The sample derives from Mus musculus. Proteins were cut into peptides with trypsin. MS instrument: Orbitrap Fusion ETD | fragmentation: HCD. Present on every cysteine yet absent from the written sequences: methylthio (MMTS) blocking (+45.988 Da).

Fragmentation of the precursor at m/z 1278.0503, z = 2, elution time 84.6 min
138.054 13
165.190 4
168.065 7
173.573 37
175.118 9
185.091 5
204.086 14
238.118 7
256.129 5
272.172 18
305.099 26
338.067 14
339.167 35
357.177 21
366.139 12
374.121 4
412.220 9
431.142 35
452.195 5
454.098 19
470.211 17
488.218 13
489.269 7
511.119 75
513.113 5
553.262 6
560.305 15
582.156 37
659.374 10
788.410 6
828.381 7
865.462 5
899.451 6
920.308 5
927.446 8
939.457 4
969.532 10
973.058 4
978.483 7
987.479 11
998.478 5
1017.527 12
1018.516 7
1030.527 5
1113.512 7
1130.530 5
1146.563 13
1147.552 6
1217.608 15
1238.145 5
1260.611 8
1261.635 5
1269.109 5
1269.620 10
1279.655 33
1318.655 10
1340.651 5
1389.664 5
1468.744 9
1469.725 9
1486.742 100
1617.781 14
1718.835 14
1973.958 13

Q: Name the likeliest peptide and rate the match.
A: [+42.0106]-MMCGAPSATMPATAETQEVADQVK
Confidence in the match: firm, 99%
Lower-ranked matches: -

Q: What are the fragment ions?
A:
* 489.269 = y4+
* 560.305 = y5+ +A
* 659.374 = y6+ +V
* 788.410 = y7+ +E
* 1017.527 = y9+ +TQ
* 1146.563 = y10+ +E
* 1217.608 = y11+ +A
* 1318.655 = y12+ +T
* 1486.742 = y14+ +PA
* 1617.781 = y15+ +M
* 1718.835 = y16+ +T
* 1973.958 = y19+ +PSA
* 987.479 = y19++
* 305.099 = b2+ +[+42.0106]-MM
* 454.098 = b3+ +C
* 511.119 = b4+ +G
* 582.156 = b5+ +A
* 899.451 = y8-NH3+
* 1468.744 = y14-H2O+
* 1469.725 = y14-NH3+
* 978.483 = y19-H2O++
* 920.308 = b9-H2O+
* 185.091 = internal-PS
* 238.118 = internal-APS-H2O
* 256.129 = internal-APS
* 338.067 = internal-MCG
* 339.167 = internal-QEV-H2O
* 357.177 = internal-QEV
* 488.218 = internal-PSATM

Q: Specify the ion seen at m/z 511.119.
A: At m/z 511.119 the ion is b4+, which denotes the first 4 residues (MMCG), charge 1+.

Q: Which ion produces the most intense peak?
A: At m/z 1486.742 the ion is y14+, which denotes the last 14 residues (PATAETQEVADQVK), charge 1+.